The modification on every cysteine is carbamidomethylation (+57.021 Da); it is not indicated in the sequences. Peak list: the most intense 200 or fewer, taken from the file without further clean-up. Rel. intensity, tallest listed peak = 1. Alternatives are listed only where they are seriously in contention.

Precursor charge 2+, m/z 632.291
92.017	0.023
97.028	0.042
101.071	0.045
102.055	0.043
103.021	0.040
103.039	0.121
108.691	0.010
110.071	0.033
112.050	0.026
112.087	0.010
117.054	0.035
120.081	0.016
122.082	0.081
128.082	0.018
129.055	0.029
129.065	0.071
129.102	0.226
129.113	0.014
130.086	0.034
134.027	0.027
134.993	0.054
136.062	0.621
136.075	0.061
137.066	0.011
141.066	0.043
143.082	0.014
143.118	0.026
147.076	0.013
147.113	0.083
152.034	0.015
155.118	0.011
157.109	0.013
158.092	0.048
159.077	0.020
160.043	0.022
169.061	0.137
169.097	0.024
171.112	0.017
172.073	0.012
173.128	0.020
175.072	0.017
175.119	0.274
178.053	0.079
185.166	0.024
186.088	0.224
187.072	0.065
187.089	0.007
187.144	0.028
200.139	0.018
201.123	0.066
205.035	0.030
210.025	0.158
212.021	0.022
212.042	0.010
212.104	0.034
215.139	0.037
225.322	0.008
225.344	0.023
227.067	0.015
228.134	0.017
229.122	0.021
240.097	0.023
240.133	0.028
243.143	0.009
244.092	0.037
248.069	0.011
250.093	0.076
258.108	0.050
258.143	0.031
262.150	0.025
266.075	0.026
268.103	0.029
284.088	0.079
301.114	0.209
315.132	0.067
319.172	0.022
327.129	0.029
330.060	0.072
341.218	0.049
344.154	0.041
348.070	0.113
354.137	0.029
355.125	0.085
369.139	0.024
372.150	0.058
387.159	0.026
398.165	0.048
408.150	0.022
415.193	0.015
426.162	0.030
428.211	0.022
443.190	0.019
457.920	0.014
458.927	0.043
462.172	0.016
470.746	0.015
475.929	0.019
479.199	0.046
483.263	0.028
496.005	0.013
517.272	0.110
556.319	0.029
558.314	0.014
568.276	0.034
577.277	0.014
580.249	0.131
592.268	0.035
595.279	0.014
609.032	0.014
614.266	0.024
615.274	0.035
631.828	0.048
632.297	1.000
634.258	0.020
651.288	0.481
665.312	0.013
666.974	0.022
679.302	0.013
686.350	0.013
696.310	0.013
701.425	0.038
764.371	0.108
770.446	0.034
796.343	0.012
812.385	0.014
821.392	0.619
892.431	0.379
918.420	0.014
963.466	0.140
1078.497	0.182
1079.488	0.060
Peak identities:
m/z 175.119: y1
m/z 262.150: y2
m/z 319.172: y3
m/z 479.199: y4
m/z 580.249: y5
m/z 651.288: y6
m/z 764.371: y7
m/z 821.392: y8
m/z 892.431: y9
m/z 963.466: y10
m/z 1078.497: y11
m/z 186.088: b2
m/z 301.114: b3
m/z 372.150: b4
m/z 443.190: b5
m/z 157.109: y1-H2O
m/z 462.172: y4-NH3
m/z 634.258: y6-NH3
m/z 169.061: b2-NH3
m/z 284.088: b3-NH3
m/z 354.137: b4-H2O
m/z 355.125: b4-NH3
m/z 426.162: b5-NH3
m/z 595.279: b7-H2O
m/z 158.092: a2
m/z 344.154: a4
m/z 415.193: a5
m/z 129.065: int(AG)
m/z 143.082: int(AA)
m/z 143.118: int(GI-CO)
m/z 159.077: int(DA-CO)
m/z 171.112: int(GI)
m/z 187.072: int(DA)
m/z 244.092: int(QD)
m/z 258.108: int(DAA)
m/z 315.132: int(QDA)
m/z 101.071: Q immonium
m/z 112.087: R-NH3 immonium
m/z 129.113: R immonium
m/z 187.089: b2 isotope
Sequence: GQDAAGIATCGSR 0.99
PTMs: only the fixed ones; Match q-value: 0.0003; Source protein: Amidophosphoribosyltransferase (ADE4, P04046); Position in protein: 31-43; Measured neutral mass: 1262.567 Da; Order taken from the database: G1-Q2

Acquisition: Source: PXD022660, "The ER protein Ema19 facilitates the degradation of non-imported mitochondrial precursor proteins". The study's record names Chlamydomonas reinhardtii and Saccharomyces cerevisiae. Digestion: trypsin. Instrument for these spectra: Q Exactive HF. The software merged each recognised isotope cluster into one peak at charge 1.